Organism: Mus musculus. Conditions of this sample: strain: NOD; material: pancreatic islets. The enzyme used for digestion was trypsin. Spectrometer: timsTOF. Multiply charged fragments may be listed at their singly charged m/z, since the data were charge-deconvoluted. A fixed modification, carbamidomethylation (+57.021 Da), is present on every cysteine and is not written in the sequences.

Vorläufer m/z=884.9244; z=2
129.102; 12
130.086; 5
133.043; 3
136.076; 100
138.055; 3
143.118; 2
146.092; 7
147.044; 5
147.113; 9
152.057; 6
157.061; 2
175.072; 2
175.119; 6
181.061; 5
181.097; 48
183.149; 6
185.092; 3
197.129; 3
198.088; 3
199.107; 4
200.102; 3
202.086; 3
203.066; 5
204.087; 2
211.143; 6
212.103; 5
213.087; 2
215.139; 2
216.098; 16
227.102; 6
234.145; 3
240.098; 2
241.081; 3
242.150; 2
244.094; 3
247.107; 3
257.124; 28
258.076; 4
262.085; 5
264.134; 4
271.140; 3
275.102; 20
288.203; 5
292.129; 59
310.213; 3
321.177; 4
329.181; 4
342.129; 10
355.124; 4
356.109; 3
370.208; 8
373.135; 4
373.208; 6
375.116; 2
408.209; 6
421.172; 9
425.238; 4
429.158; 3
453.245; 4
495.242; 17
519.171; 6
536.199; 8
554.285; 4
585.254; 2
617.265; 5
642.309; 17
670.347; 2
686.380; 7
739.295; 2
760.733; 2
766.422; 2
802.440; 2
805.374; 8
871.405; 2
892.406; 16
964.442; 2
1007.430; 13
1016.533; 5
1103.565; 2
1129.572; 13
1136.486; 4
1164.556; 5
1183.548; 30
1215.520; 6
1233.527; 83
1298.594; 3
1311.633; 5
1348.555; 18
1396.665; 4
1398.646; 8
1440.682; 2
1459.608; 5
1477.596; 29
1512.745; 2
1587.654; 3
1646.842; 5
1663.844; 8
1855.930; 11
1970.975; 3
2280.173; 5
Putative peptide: SQIEFSLCTSKDPEK
Confidence in the match: fairly high
Also possible: none close
Molecular formula: C75H121N19O28S | Precursor error: -0.4 ppm | Explained intensity: 8% | Cleavages seen: 7 of 14 | From protein: Endoplasmic reticulum aminopeptidase 1 (Erap1, Q9EQH2) | Position in protein: 788-802 | Measured neutral mass: 1767.834 Da | Residues whose order the peaks leave open: S1-Q2, S6-L7, C8-D12, P13-E14
Peak assignments:
b2	216.098
y1-H2O	129.102
y1	147.113
y3	373.208
y10	1164.556
y1-NH3	130.086
y11	1311.633
b3	329.181
b10-NH3	1136.486
C(cam) immonium	133.043
b2-H2O	198.088
y8	964.442